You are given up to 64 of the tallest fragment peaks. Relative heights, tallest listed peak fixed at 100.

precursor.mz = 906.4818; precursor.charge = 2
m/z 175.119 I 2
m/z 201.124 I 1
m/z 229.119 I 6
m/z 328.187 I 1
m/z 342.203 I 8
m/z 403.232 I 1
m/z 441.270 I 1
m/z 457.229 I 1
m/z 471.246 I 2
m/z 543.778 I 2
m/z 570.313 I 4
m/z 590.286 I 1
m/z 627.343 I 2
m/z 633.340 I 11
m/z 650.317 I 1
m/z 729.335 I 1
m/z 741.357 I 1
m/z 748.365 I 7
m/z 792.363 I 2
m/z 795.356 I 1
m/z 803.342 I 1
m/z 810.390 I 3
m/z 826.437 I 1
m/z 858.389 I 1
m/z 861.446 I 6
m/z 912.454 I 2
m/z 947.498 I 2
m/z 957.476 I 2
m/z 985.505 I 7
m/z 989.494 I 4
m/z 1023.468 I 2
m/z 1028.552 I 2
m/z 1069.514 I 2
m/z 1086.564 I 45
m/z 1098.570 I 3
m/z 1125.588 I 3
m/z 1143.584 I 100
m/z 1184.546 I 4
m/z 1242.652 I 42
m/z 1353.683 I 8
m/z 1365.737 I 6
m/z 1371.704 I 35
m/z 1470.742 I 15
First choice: VELVEVGPQIDMVLDR
Probability correct: 99%
Mods: none
Calculated mass: 1810.9499 Da
Intensity explained: 81%
Cleavages seen: 11 of 15
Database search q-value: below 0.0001
Taxon: Toxoplasma gondii
Observed mass: 1810.949 Da
Residues whose order the peaks leave open: V1-E2, P8-Q9, M12-V13, L14-D15
Interpreted peaks:
1143.584  y10
1086.564  y9
1242.652  y11
1371.704  y12
633.340  y5
342.203  b3
1353.683  y12-H2O
748.365  y6
861.446  y7
229.119  b2
570.313  b5
1125.588  y10-H2O
471.246  internal-ELVE
175.119  y1
543.778  y9++
441.270  b4
201.124  a2
328.187  internal-VEV
403.232  y3

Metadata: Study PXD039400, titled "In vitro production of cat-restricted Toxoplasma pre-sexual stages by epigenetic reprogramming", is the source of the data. The study's record names Homo sapiens and Toxoplasma gondii RH. Enzymatic digestion was performed using trypsin. The instrument used was Q Exactive HF.